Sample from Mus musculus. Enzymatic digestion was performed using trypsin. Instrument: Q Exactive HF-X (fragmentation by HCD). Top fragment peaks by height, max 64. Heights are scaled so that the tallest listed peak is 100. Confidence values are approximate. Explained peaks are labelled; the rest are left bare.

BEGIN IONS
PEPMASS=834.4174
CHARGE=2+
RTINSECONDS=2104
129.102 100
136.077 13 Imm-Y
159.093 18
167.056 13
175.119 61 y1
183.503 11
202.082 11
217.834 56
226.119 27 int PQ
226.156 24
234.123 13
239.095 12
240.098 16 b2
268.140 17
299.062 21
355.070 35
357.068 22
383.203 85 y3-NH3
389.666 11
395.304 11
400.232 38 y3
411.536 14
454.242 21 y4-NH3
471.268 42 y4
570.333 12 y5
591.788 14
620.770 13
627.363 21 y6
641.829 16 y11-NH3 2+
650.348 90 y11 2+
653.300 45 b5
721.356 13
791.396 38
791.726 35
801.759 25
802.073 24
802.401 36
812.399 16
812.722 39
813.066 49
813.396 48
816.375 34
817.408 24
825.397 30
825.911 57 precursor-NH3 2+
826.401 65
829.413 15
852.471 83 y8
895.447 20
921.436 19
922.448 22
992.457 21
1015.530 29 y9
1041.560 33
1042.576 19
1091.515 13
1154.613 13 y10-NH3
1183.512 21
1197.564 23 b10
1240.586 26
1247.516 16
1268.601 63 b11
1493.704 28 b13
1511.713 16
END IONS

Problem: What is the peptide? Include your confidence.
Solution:
1. [Gln->pyro-Glu]-QQEQRYPQGVAPQR (very high)

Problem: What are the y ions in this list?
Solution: y1, y3, y4, y5, y6, y8, y9 and y11.

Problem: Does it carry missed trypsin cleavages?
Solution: 1 found, after R5.

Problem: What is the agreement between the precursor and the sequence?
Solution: Error +1.6 ppm vs. calculated m/z 834.4161.

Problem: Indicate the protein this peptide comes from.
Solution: Insulin-like growth factor 2 mRNA-binding protein 2 (Igf2bp2, Q5SF07), residues 577 to 590.